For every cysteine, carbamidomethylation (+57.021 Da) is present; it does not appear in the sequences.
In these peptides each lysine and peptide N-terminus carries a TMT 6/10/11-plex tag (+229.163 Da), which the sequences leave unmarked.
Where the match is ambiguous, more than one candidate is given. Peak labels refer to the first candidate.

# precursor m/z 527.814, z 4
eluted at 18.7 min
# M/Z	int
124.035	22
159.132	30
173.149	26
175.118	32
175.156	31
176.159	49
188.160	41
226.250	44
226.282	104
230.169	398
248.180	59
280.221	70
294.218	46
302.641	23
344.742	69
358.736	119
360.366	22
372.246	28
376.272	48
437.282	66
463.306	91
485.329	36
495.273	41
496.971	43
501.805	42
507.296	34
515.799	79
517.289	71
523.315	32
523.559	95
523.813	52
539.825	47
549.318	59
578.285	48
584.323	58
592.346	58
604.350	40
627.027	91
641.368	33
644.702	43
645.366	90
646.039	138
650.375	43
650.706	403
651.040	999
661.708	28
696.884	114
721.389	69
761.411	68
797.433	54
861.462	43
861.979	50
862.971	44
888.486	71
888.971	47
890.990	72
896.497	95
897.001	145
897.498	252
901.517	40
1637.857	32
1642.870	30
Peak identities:
- y1+ +K, 376.272
- y2+ +S, 463.306
- y3+ +E, 592.346
- y4+ +E, 721.389
- y5++ +K, 539.825
- y6++ +E, 604.350
- y8++ +GQ, 696.884
- y9++ +E, 761.411
- b1++ +K, 294.218
- b2++ +E, 358.736
- b5++ +GQE, 515.799
- b8+++ +KEE, 549.318
- b5-NH3++, 507.296
- precursor-H2O++++, 523.315
- precursor-NH3++++, 523.559
- intact tag, 230.169
- precursor-NH3++++ 13C, 523.813
Top hit: KEGQEKEESK
Estimated confidence: 99%
Modified residues: only the fixed ones
Chemical formula: C80[13C]16H162N18[15N]4O29
Theoretical neutral mass: 2107.2296 Da
Share of listed intensity explained: 27%
Bond coverage: 8 of 9
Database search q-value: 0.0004
From protein: 26S proteasome non-ATPase regulatory subunit 7 (PSMD7, P51665)
Protein positions: 288-297
Organism: Homo sapiens

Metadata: Derived from Homo sapiens. Experimental condition: strain: SaOS-2; material: osteosarcoma cells; tmt mix: MST4 overexpression and empty vector control, three replicates each. Protein cleavage by trypsin. The measurements used Orbitrap Fusion as the mass spectrometer and HCD for fragmentation.